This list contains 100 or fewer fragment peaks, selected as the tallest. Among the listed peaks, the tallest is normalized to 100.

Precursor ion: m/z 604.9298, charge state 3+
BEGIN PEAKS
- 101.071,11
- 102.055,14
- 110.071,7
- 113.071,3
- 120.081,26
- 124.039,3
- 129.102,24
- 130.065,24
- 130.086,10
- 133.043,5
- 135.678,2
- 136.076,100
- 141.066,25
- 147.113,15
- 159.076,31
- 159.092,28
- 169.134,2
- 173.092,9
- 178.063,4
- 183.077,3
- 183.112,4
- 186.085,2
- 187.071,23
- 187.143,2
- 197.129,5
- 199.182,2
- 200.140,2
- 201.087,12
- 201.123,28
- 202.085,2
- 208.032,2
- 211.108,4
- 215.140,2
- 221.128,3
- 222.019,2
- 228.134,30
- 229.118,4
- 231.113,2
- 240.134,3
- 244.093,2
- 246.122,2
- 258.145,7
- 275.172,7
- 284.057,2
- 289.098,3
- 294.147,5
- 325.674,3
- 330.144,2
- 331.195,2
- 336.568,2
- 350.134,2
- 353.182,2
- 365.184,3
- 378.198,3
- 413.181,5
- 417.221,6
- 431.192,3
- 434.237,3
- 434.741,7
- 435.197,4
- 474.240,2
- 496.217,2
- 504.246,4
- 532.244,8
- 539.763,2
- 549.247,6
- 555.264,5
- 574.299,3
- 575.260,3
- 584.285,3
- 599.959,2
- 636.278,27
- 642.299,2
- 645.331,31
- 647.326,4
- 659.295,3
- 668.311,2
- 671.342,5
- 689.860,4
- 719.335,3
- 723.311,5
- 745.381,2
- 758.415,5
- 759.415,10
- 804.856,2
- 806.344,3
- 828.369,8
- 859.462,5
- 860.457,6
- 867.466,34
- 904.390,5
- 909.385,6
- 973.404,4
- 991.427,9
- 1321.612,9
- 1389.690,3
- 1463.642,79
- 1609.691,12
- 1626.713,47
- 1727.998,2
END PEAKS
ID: GEYPRWDSWSNC[+57.0215]QK (very strong, 99%)
Modifications: carbamidomethylation on C12
Molecular formula: C79H109N23O25S
Theoretical neutral mass: 1811.7686 Da
Backbone bonds with an ion: 8 of 13
Source protein: Beta-crystallin B1 (crybb1l1, E7F8M1)
Precursor neutral mass: 1811.768 Da
Fragment matches: 136.076: imm Y | 1463.642: y11 | 1626.713: y12 | 159.076: a2 | 159.092: imm W | 636.278: y5 | 129.102: y1-H2O | 187.071: b2 | 147.113: y1 | 102.055: imm E | 1609.691: y12-NH3 | 101.071: imm Q | 130.086: y1-NH3 | 991.427: b8 | 275.172: y2 | 258.145: y2-NH3 | 549.247: y4 | 909.385: y7 | 555.264: internal PRWD | 133.043: imm C(cam) | 904.390: b7 | 289.098: internal C[+57.0215]Q | 496.217: b8^2 | 804.856: y12-H2O^2 | 350.134: b3 | 642.299: internal PRWDS

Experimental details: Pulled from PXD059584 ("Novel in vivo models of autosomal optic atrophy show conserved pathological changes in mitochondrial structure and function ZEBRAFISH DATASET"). The origin of the sample is Danio rerio. 25 larval heads lysed in LYSE buffer with beads and sonication; iST kit (PreOmics) digestion; C18 nano-LC (Ultimate 3000 RSLCnano) on Q Exactive, HCD; MaxQuant label-free quantification. Conditions of this sample: material: larval heads. Peptides were generated by digestion with trypsin. Instrument used: Q Exactive. Peaks come from MaxQuant's processed lists, in which most multiply charged fragments are given as 1+.